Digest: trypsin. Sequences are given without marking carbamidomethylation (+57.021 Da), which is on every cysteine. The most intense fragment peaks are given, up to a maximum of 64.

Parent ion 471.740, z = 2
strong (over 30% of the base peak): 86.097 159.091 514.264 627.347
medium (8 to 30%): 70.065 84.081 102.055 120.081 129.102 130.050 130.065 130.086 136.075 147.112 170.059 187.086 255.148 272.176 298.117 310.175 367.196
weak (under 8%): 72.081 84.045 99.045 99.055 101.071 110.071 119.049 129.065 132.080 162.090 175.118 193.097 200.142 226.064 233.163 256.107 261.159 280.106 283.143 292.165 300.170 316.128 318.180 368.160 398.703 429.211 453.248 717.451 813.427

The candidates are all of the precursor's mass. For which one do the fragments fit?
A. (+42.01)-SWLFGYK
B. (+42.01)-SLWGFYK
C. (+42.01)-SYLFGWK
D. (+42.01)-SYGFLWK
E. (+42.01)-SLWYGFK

Answer: A

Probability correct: 99%
Assigned peaks: y1 = 147.112 | y2 = 310.175 | y3 = 367.196 | y4 = 514.264 | y5 = 627.347 | y6 = 813.427 | b1 = 130.050 | b2 = 316.128 | b3 = 429.211 | y1-18 = 129.102 | y1-17 = 130.086 | y2-18 = 292.165 | y6-17^2 = 398.703 | b2-18 = 298.117 | a1 = 102.055 | internal-LF-28 = 233.163 | internal-LF = 261.159 | internal-WL-28 = 272.176 | internal-WL = 300.170 | internal-LFG = 318.180 | internal-FGY = 368.160 | K-17 immonium = 84.081 | L/I immonium = 86.097 | F immonium = 120.081 | Y immonium = 136.075 | W immonium = 159.091